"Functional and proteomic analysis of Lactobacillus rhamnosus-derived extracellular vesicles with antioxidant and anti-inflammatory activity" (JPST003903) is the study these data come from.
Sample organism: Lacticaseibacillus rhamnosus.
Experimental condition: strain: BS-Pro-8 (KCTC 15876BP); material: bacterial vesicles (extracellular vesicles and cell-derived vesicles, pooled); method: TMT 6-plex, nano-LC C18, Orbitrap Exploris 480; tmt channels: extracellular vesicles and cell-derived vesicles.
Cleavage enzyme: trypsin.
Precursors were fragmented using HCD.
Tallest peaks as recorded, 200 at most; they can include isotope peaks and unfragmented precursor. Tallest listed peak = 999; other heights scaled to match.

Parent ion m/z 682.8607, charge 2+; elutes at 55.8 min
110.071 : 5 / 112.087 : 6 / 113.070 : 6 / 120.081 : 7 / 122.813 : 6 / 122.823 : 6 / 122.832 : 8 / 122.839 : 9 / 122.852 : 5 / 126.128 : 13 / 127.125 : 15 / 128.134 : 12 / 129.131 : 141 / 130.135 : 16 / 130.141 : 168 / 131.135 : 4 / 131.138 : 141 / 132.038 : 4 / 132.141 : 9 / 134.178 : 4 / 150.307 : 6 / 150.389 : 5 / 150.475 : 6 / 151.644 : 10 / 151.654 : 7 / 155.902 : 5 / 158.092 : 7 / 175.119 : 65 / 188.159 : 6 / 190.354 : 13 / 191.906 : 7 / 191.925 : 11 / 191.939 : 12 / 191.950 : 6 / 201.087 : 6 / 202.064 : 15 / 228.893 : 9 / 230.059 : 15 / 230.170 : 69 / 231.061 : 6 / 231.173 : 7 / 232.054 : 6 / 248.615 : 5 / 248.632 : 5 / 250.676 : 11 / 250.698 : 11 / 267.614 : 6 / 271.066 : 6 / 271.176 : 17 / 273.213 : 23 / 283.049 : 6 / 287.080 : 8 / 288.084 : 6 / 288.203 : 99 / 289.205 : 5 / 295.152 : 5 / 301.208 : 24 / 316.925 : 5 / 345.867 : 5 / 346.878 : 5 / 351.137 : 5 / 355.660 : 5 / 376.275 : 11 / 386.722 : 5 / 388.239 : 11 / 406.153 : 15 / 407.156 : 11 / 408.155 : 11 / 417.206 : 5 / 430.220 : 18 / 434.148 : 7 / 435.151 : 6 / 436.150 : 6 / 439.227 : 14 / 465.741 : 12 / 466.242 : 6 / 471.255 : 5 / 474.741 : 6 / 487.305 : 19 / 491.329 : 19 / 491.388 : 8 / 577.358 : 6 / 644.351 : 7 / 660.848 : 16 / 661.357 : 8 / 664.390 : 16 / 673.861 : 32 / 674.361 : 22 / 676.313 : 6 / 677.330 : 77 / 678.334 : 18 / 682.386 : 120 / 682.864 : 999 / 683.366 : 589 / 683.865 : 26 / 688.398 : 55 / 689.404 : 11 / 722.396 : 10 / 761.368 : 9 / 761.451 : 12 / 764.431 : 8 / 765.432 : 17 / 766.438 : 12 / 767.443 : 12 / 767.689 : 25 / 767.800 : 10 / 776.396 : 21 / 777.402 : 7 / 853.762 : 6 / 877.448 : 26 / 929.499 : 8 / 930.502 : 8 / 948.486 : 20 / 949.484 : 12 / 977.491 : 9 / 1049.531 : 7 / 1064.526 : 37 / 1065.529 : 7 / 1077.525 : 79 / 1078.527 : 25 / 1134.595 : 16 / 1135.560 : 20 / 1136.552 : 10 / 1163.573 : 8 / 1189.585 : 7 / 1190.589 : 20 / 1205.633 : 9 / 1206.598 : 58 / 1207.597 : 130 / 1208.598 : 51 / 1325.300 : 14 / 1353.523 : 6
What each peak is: y1 +R (175.119); y2 +I (288.203); y6 (688.398); y9 +SSD (977.491); y10 +S (1064.526); b1 +(+229.16)-A (301.208); b2 +S (388.239); b5 +SSD (677.330); b6 +V (776.396); b7 +T (877.448); b8 +A (948.486); b9 +E (1077.525); y1-NH3 (158.092); y2-NH3 (271.176); y4-NH3 (471.255); a1 (273.213); a9 (1049.531); prec-H2O^2+ (673.861); prec^2+ (682.864); int AE (201.087); Imm-R-NH3 (112.087); intact tag (230.170); reporter ion (126.128); reporter ion (127.125); reporter ion (128.134); reporter ion (129.131); reporter ion (130.135); reporter ion (130.141); reporter ion (131.135); reporter ion (131.138); reporter ion 13C (132.141); intact tag 13C (231.173); y2 13C (289.205); prec-H2O^2+ 13C (674.361); b5 13C (678.334); prec^2+ 13C (683.366); prec^2+ 13C2 (683.865); y6 13C (689.404); b6 13C (777.402); b8 13C (949.484); y10 13C (1065.529); b9 13C (1078.527)
Best hit: (+229.16)-ASSSDVTAEIR
Assignment confidence: very likely, 90%
Close rivals: none in contention
Chemical formula: C53[13C]4H98N15[15N]O22 | Theoretical neutral mass: 1363.7146 Da | Precursor mass error: -5.7 ppm | Intensity explained: 72% | Bond coverage: 8 of 10 | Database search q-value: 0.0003 | Measured neutral mass: 1363.707 Da